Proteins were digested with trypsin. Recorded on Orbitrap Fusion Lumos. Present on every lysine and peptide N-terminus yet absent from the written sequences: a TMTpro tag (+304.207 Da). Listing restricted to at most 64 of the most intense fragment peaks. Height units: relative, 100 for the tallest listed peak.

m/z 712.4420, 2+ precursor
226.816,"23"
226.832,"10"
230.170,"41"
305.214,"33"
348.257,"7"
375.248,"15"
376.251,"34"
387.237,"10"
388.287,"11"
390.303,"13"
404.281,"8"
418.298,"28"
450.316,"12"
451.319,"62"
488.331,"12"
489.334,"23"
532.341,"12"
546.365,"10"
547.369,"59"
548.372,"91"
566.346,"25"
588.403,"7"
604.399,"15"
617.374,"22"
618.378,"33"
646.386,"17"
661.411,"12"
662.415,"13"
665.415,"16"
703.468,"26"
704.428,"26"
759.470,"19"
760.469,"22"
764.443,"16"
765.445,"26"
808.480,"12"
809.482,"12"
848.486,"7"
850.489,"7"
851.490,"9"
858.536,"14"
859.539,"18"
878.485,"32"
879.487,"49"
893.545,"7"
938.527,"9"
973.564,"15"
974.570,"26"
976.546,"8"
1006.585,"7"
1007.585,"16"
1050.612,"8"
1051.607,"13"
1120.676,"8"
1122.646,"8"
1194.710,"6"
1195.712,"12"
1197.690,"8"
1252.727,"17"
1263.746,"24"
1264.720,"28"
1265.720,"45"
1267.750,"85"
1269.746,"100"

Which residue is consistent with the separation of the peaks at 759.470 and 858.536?
The observed gap, 99.066, agrees with the residue mass of valine (V), 99.068.

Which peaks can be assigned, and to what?
451.319 y1
305.214 cleaved tag
418.298 b1
566.346 y2
759.470 b4
646.386 b3
665.415 y3
973.564 b6
858.536 b5
390.303 a1
532.341 b2
1006.585 y6

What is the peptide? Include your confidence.
LNNLVDK (very high, 99%)